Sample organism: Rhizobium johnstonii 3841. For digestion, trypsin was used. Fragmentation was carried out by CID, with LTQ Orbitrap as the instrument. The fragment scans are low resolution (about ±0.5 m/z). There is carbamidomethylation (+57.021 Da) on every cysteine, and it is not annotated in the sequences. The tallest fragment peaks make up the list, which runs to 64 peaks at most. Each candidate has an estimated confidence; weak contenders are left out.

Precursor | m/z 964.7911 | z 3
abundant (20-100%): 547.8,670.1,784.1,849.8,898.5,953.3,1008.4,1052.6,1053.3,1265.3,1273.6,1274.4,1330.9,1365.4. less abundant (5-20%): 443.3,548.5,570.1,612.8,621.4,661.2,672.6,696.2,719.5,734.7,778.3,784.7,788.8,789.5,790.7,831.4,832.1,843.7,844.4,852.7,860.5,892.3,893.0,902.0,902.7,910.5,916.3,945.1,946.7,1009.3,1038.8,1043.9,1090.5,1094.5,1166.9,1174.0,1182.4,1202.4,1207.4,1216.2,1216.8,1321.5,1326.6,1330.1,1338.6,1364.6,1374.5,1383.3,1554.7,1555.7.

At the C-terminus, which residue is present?
Lysine (K)

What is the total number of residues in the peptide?
It has 25 residues.

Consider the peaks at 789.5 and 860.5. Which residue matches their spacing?
That is a gap of 71.0, so it matches alanine (A) (residue mass 71.0).

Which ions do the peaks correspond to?
y7+ = 789.5 | y8+ = 860.5 | y10+ = 1090.5 | y12+ = 1326.6 | y14+ = 1554.7 | y20++ = 1182.4 | y20+++ = 788.8 | y21+++ = 831.4 | y23+++ = 898.5 | b9+ = 1094.5 | b9++ = 547.8 | b10++ = 612.8 | b11+ = 1338.6 | b11++ = 670.1 | b13++ = 784.1 | b14++ = 852.7 | b15++ = 902.0 | b18++ = 1052.6 | b20++ = 1166.9 | b21++ = 1216.2 | b22++ = 1273.6 | b22+++ = 849.8 | b23++ = 1330.1 | b24+++ = 916.3 | b15-H2O++ = 893.0 | b24-H2O++ = 1364.6 | y14++ or b20+++ = 778.3 | y7+ isotope = 790.7 | y14+ isotope = 1555.7

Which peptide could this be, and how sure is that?
1) AEAEEHRRDEDVEHVETAPMVDLSK, probability 0.99

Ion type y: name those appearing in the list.
y7, y8, y10, y12, y14, y20, y21 and y23.